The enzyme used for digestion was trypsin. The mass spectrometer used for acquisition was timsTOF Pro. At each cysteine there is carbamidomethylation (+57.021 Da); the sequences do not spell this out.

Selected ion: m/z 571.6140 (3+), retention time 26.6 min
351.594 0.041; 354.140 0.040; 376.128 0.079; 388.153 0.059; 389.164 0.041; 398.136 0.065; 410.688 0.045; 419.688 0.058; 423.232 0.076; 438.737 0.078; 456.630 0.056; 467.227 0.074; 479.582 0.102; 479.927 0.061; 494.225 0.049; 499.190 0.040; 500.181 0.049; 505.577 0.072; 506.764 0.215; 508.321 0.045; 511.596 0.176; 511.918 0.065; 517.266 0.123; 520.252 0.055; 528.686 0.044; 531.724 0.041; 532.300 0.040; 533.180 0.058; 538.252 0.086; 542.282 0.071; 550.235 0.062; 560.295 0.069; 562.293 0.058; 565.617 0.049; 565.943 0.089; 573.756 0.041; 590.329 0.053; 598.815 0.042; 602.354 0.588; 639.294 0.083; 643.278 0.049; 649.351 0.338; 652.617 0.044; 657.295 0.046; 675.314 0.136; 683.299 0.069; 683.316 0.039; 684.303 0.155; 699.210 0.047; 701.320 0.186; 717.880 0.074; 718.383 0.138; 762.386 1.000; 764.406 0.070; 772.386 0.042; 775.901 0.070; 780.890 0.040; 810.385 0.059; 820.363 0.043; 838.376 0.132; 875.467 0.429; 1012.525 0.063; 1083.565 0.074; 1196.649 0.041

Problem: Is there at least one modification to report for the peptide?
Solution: No reportable modification.

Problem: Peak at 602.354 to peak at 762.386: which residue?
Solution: The distance between the peaks is 160.032, which fits the residue mass of cysteine (C) with carbamidomethylation, 160.031.

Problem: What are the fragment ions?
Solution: 762.386: y7+, 602.354: y6+, 875.467: y8+, 649.351: y12++, 506.764: y9++, 701.320: b6+, 838.376: b7+, 517.266: y14+++, 565.943: p-NH3+++, 376.128: internal CGGT, 423.232: internal HTLA, 717.880: y13++, 467.227: b8-H2O++, 1083.565: y10+, 542.282: y10++, 398.136: b3-H2O+, 1012.525: y9+, 810.385: a7+, 388.153: a3+, 419.688: b7++, 565.617: p-H2O+++, 410.688: b7-H2O++, 820.363: b7-H2O+, 1196.649: y11+, 354.140: internal DHT, 499.190: b4-H2O+, 683.316: b6-H2O+

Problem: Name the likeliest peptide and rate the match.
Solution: {"YDHTLAHICGGTLVR": "very strong, 99%"}